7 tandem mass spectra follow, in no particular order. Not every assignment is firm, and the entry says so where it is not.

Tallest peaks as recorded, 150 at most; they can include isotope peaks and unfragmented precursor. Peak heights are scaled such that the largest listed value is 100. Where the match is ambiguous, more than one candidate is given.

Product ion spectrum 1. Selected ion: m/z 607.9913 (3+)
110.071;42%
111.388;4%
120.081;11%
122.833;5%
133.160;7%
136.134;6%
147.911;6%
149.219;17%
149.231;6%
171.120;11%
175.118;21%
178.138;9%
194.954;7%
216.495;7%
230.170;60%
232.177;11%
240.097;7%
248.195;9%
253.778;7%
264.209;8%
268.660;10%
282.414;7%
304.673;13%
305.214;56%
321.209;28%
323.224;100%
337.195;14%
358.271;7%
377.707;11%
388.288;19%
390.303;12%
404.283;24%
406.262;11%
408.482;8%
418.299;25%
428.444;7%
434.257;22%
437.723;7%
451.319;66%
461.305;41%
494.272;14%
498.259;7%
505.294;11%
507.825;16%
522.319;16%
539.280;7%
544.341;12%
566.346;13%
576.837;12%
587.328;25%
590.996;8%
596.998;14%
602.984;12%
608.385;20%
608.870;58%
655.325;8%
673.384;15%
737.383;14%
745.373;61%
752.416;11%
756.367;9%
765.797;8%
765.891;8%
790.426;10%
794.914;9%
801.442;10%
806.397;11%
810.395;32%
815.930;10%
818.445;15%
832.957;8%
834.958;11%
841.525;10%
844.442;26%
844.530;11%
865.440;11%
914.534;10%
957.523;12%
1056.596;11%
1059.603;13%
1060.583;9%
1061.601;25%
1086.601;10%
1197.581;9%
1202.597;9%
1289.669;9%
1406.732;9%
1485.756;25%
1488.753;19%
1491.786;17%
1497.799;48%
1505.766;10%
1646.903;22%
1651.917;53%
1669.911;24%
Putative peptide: [TMTpro]-VGM[Oxidation]EQLVHNATFR
Confidence in the match: confident, 99%
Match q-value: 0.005
Interpreted peaks: {"110.071": "Imm-H", "120.081": "Imm-F", "175.118": "y1", "305.214": "whole tag", "404.283": "b1", "461.305": "b2", "494.272": "y4", "544.341": "b3-CH4SO", "673.384": "b4-CH4SO", "737.383": "b4", "745.373": "y6", "801.442": "b5-CH4SO", "844.442": "y7", "865.440": "b5", "957.523": "y8"}

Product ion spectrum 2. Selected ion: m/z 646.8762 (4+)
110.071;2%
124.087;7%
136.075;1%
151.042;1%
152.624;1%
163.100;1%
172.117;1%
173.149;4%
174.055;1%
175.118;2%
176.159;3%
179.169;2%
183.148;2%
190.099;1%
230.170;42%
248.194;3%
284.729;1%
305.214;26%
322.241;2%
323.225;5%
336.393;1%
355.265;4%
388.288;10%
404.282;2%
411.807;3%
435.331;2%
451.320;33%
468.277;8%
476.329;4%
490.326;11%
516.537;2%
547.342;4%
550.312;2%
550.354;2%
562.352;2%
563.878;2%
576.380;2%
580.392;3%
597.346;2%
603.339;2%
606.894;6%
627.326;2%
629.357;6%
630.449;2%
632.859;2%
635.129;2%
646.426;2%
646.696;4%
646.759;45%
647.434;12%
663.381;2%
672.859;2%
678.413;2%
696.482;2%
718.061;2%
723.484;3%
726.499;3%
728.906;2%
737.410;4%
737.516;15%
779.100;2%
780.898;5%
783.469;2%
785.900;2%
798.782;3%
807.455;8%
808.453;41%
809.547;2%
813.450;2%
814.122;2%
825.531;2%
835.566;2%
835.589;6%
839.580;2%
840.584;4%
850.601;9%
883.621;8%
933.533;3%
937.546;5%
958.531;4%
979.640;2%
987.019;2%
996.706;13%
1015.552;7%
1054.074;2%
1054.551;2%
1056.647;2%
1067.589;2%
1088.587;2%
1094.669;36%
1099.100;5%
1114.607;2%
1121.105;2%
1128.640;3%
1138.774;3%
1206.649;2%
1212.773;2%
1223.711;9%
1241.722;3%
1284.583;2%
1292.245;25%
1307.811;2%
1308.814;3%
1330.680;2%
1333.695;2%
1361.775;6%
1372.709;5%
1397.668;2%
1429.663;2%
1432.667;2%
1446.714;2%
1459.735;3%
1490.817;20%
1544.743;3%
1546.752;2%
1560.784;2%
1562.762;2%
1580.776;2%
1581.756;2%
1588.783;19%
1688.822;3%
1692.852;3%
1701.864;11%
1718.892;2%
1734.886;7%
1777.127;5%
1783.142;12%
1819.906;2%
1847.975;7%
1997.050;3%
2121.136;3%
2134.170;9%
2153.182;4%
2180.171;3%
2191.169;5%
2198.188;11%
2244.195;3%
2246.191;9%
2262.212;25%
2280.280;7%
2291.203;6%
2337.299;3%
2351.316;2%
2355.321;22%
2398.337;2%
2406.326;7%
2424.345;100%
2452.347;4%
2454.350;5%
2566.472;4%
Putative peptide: [+304.2071]-K[+304.2071]LEDEC[+45.9877]SELK[+304.2071]K[+304.2071]
Confidence in the match: fairly confident, 90%
Interpreted peaks: {"305.214": "whole tag", "451.320": "y1", "490.326": "b3²⁺", "606.894": "y5²⁺", "737.516": "b1", "850.601": "b2", "883.621": "y2", "979.640": "b3", "996.706": "y3", "1067.589": "b10²⁺", "1094.669": "b4", "1212.773": "y5", "1223.711": "b5", "1361.775": "y6", "1372.709": "b6", "1459.735": "b7", "1490.817": "y7", "1560.784": "a8", "1588.783": "b8", "1701.864": "b9", "1734.886": "y9", "1847.975": "y10", "2134.170": "b10"}

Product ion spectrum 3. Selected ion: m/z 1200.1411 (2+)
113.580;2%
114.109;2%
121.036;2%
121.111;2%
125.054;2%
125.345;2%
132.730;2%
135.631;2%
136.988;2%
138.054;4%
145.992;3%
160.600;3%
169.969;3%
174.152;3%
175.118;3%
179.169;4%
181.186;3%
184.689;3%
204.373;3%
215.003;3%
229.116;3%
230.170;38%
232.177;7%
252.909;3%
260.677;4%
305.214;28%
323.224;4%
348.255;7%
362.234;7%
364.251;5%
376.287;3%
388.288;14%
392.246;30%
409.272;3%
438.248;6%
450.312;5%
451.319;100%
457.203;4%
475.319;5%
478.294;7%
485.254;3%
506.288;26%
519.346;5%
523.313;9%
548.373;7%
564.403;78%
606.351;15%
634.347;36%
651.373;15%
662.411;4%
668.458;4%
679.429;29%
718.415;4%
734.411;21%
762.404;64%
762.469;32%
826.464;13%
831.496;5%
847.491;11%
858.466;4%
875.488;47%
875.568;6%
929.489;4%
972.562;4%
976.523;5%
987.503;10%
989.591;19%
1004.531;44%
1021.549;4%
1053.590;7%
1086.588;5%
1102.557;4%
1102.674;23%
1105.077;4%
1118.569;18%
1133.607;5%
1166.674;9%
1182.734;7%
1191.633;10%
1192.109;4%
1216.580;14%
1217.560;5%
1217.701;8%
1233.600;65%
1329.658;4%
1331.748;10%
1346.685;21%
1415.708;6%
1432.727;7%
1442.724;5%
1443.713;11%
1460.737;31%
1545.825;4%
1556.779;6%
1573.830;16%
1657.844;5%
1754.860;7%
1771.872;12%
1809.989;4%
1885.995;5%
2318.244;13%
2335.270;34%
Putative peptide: [TMTpro]-SNQQLENDLNLM[Oxidation]DIK[TMTpro]
Confidence in the match: confident, 99%
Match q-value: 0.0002
Interpreted peaks: {"229.116": "int. DL", "305.214": "whole tag", "364.251": "a1", "392.246": "b1", "451.319": "y1", "457.203": "int. NDLN", "478.294": "a2", "506.288": "b2", "564.403": "y2", "606.351": "a3", "634.347": "b3", "679.429": "y3", "734.411": "a4", "762.404": "b4", "762.469": "y4-CH4SO", "826.464": "y4", "847.491": "a5", "858.466": "b5-NH3", "875.488": "b5", "987.503": "b6-NH3", "989.591": "y6-CH4SO", "1004.531": "b6", "1053.590": "y6", "1102.674": "y7-CH4SO", "1118.569": "b7", "1166.674": "y7", "1191.633": "precursor-NH3²⁺", "1216.580": "b8-NH3", "1217.701": "y8-CH4SO", "1233.600": "b8", "1329.658": "b9-NH3", "1331.748": "y9-CH4SO", "1346.685": "b9", "1432.727": "a10", "1442.724": "b10-H2O", "1460.737": "b10", "1556.779": "b11-NH3", "1771.872": "b13-CH4SO"}

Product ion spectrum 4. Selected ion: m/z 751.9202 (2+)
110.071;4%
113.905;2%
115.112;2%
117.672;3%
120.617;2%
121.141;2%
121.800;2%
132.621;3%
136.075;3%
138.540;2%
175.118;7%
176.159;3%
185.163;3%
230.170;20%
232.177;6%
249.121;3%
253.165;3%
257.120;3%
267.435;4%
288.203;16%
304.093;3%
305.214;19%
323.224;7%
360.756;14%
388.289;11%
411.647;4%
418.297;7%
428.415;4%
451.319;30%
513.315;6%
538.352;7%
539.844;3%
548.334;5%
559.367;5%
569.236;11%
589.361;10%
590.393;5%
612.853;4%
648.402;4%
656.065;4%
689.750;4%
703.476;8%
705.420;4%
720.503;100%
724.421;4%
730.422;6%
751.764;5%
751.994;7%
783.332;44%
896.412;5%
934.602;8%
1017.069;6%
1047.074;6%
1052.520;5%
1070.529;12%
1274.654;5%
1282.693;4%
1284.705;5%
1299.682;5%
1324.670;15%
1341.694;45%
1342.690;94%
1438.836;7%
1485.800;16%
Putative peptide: [+304.2071]-C[+45.9877]DVDIRK[+304.2071]
Confidence in the match: leaning, 80%
Could also be: something unlisted (doubtful, 20%)
Interpreted peaks: {"305.214": "whole tag", "451.319": "y1", "569.236": "b2", "590.393": "y2-NH3", "703.476": "y3-NH3", "720.503": "y3", "783.332": "b4", "896.412": "b5", "934.602": "y5", "1052.520": "b6"}

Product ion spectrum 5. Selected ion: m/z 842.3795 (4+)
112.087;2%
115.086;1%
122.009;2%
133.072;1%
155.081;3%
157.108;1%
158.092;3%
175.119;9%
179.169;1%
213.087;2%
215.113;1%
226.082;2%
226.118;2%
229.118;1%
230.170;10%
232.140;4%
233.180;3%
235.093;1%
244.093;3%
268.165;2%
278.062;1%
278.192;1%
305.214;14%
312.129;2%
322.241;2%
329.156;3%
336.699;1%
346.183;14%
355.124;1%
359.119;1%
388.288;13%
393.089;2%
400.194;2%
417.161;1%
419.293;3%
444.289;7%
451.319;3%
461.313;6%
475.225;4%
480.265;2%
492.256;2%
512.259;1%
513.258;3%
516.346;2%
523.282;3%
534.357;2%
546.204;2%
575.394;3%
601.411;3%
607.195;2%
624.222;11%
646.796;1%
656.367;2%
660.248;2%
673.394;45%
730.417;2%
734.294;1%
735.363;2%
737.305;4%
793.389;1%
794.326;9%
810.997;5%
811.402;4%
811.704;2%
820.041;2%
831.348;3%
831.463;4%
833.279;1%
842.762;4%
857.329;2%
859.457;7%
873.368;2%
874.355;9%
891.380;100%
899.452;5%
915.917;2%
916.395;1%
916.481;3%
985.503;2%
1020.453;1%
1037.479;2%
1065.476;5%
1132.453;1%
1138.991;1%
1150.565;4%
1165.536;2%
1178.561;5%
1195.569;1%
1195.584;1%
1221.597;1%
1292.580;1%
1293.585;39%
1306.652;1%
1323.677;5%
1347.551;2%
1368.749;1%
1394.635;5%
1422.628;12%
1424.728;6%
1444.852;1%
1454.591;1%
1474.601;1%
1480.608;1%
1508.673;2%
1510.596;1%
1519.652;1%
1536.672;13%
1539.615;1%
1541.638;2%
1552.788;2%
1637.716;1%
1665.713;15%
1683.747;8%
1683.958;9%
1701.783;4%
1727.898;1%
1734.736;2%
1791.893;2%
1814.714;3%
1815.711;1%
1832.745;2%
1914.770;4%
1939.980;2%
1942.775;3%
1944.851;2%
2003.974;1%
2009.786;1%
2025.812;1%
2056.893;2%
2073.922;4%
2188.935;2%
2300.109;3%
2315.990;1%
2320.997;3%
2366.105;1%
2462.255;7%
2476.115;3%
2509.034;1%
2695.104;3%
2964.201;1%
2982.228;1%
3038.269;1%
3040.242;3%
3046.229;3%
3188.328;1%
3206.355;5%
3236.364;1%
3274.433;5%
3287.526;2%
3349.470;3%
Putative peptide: [+304.2071]-RPDGEGC[+45.9877]IDENEC[+45.9877]QTK[+304.2071]PGIC[+45.9877]ENGR
Confidence in the match: fairly confident, 90%
Interpreted peaks: {"112.087": "Imm-R-NH3", "155.081": "int. PG", "157.108": "y1-H2O", "158.092": "y1-NH3", "175.119": "y1", "213.087": "int. PD", "215.113": "y2-NH3", "226.082": "int. EN-H2O", "229.118": "int. ID", "232.140": "y2", "244.093": "int. EN", "268.165": "int. PGI", "278.062": "int. C[+45.9877]Q", "305.214": "whole tag", "329.156": "y3-NH3", "346.183": "y3", "359.119": "int. DEN", "393.089": "int. NEC[+45.9877]", "417.161": "int. PGIC[+45.9877]", "461.313": "b1", "475.225": "y4", "516.346": "int. TK[+304.2071]-H2O", "534.357": "int. TK[+304.2071]", "546.204": "int. PGIC[+45.9877]E", "607.195": "y5-NH3", "624.222": "y5", "656.367": "b3-NH3", "660.248": "int. PGIC[+45.9877]EN", "673.394": "b3", "730.417": "b4", "737.305": "y6", "794.326": "y7", "831.463": "a5", "859.457": "b5", "873.368": "y8-H2O", "874.355": "y8-NH3", "891.380": "y8", "899.452": "b6-NH3", "915.917": "y13²⁺", "916.481": "b6", "1037.479": "a7", "1065.476": "b7", "1150.565": "a8", "1178.561": "b8", "1293.585": "b9", "1306.652": "y9-NH3", "1323.677": "y9", "1347.551": "y21²⁺", "1394.635": "a10", "1422.628": "b10", "1424.728": "y10", "1508.673": "a11", "1519.652": "b11-NH3", "1536.672": "b11", "1552.788": "y11", "1637.716": "a12", "1665.713": "b12", "1683.747": "precursor²⁺", "1701.783": "y12", "1814.714": "b13", "1815.711": "b13 isotope", "1914.770": "a14", "1942.775": "b14", "2025.812": "b15-H2O", "2056.893": "y15-NH3", "2073.922": "y15", "2188.935": "y16", "2476.115": "b16"}

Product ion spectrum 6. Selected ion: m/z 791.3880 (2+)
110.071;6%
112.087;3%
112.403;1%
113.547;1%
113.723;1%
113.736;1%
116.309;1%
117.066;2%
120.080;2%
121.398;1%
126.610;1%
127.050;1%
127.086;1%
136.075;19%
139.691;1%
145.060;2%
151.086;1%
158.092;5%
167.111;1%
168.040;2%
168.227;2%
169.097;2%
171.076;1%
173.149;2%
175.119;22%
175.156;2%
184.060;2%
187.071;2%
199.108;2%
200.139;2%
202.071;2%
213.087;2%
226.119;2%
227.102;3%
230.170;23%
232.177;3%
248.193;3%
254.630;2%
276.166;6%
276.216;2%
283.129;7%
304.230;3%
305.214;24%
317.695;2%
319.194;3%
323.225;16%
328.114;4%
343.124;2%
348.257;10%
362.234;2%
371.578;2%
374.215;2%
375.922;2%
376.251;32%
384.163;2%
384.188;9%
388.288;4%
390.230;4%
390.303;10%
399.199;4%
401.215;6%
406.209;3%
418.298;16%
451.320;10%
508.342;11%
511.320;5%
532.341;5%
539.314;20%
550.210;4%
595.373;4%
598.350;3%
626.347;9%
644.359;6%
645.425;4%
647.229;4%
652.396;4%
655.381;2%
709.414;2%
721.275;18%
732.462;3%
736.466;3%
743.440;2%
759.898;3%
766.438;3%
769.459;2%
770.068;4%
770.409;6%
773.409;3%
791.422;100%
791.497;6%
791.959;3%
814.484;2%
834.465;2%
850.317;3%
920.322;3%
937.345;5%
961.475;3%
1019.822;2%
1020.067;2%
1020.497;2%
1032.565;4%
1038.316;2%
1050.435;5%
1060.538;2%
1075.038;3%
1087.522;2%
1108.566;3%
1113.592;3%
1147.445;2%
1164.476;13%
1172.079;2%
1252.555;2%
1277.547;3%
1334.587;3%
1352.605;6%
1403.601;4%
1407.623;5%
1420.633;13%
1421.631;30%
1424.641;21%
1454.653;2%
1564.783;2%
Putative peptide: [+304.2071]-INISEGNC[+45.9877]PER
Confidence in the match: fairly confident, 90%
Interpreted peaks: {"112.087": "Imm-R-NH3", "158.092": "y1-NH3", "175.119": "y1", "305.214": "whole tag", "384.188": "y3-NH3", "390.303": "a1", "401.215": "y3", "418.298": "b1", "532.341": "b2", "550.210": "y4", "645.425": "b3", "647.229": "y5-NH3", "721.275": "y6", "732.462": "b4", "850.317": "y7", "920.322": "y8-NH3", "937.345": "y8", "1032.565": "b7", "1050.435": "y9", "1147.445": "y10-NH3", "1164.476": "y10"}

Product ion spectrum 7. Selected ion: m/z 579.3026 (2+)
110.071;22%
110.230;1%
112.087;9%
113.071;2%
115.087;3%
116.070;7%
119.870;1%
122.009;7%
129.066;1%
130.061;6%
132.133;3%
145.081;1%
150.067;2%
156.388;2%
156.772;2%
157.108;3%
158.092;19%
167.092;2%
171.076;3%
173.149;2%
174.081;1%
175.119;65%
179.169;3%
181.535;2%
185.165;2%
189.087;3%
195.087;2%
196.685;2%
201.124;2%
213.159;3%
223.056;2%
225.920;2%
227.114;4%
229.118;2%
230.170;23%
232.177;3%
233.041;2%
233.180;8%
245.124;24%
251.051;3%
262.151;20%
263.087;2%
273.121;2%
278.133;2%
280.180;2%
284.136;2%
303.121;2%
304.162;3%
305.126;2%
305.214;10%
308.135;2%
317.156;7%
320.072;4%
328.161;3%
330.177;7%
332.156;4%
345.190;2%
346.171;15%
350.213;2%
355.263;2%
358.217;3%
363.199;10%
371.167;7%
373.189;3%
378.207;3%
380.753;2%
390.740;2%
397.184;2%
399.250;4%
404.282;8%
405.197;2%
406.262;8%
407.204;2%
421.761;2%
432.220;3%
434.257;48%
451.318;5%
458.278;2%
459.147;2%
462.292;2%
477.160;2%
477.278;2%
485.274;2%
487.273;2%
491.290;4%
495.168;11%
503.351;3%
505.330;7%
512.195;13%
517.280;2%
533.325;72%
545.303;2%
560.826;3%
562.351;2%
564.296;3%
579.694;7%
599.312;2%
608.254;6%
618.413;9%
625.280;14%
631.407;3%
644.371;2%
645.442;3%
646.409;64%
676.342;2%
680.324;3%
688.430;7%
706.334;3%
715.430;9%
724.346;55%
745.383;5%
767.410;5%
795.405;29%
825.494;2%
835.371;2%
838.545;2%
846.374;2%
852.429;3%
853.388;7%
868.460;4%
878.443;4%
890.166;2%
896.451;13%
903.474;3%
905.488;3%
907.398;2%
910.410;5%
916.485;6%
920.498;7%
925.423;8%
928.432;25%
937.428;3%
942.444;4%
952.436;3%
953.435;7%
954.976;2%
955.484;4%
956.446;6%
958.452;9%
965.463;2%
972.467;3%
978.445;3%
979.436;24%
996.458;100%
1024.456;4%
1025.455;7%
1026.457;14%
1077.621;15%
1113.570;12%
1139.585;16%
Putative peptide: [+304.2071]-EVIC[+45.9877]TSR
Confidence in the match: fairly confident, 90%
Interpreted peaks: {"112.087": "Imm-R-NH3", "157.108": "y1-H2O", "158.092": "y1-NH3", "171.076": "int. TS-H2O", "175.119": "y1", "185.165": "int. VI-CO", "189.087": "int. TS", "213.159": "int. VI", "223.056": "int. C[+45.9877]T-CO", "233.041": "int. C[+45.9877]T-H2O", "245.124": "y2-NH3", "251.051": "int. C[+45.9877]T", "262.151": "y2", "263.087": "int. IC[+45.9877]", "305.214": "whole tag", "345.190": "y3-H2O", "346.171": "y3-NH3", "363.199": "y3", "406.262": "a1", "434.257": "b1", "495.168": "y4-NH3", "505.330": "a2", "512.195": "y4", "533.325": "b2", "608.254": "y5-NH3", "618.413": "a3", "625.280": "y5", "646.409": "b3", "706.334": "y6-H2O", "724.346": "y6", "767.410": "a4", "795.405": "b4", "868.460": "a5", "878.443": "b5-H2O", "896.451": "b5"}

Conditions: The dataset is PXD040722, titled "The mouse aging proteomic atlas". This sample is of Mus musculus origin. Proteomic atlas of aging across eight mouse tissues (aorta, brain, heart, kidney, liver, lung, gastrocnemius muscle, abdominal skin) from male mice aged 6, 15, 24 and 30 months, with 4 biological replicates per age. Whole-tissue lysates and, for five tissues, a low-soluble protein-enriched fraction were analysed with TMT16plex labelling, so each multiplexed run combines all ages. Cleavage enzyme: trypsin. These spectra were measured on Orbitrap Fusion Lumos.